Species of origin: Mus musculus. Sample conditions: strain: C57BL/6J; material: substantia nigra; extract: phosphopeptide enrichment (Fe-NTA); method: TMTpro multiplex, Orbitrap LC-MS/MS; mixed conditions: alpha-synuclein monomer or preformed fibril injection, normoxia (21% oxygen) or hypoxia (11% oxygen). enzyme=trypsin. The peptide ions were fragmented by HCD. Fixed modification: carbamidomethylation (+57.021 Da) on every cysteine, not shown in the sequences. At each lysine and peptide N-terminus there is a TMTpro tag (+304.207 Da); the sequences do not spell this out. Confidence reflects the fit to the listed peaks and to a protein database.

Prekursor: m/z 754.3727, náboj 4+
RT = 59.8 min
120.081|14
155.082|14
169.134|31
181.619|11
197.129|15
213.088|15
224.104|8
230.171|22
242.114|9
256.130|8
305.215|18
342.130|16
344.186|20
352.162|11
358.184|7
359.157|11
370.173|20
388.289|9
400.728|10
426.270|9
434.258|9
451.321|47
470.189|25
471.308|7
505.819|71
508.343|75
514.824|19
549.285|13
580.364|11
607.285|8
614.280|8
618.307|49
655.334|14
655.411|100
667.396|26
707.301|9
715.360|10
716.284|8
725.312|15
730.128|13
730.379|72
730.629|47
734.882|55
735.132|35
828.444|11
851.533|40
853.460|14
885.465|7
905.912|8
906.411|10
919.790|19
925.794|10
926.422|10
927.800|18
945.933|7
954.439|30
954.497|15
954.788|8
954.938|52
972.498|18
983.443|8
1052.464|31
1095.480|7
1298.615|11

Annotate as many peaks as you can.
mz,ion
451.321,y1 +K
508.343,y2 +G
655.411,y3 +F
851.533,y5 +PV
426.270,y5++
434.258,b1 +E
549.285,b2 +D
716.284,b3 +S(ph)
926.422,b5 +PL
983.443,b6 +G
618.307,b3-H3PO4
715.360,b4-H3PO4
828.444,b5-H3PO4
885.465,b6-H3PO4
972.498,b7-H3PO4
1052.464,b7-H2O
224.104,internal GSP-H2O
242.114,internal GSP
256.130,internal PGT
342.130,internal PDE
370.173,internal PGSQ
470.189,internal PDEQ
120.081,imm. F
305.215,whole tag

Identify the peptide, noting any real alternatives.
- EDS(ph)PLGSPGSQPGTPDEQPVFGK - high, 99%